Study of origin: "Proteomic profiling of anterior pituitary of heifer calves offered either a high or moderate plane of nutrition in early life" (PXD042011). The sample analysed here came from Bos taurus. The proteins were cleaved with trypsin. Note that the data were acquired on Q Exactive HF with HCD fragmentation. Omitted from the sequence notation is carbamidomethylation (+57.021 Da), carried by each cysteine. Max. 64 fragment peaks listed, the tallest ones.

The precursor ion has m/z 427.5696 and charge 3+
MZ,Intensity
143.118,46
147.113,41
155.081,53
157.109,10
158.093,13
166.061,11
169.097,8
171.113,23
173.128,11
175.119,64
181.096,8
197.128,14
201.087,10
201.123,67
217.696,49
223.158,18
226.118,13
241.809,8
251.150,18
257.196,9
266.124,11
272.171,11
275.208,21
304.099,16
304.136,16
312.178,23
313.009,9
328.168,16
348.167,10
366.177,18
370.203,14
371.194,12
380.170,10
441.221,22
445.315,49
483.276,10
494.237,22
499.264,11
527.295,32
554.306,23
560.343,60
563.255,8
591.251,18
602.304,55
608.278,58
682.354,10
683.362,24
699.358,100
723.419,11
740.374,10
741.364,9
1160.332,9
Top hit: DLHQNLDGLKK
Confidence in the match: 99%
Calculated mass: 1279.6884 Da
Mass error: -1.2 ppm
From protein: Laminin subunit alpha-2 (LAMA2, F1MMT2)
Position in protein: 2063-2073
Species: Bos taurus
Neutral mass: 1279.687 Da
Order not shown by the fragments: D1-H3, G8-L9
Matched peaks:
ion	m/z
a2	201.123
y5	560.343
b5	608.278
y4	445.315
y1	147.113
b4	494.237
y2	275.208
b3	366.177
b5-NH3	591.251
y4++	223.158
b3-H2O	348.167
int. HQN	380.170
y2-H2O	257.196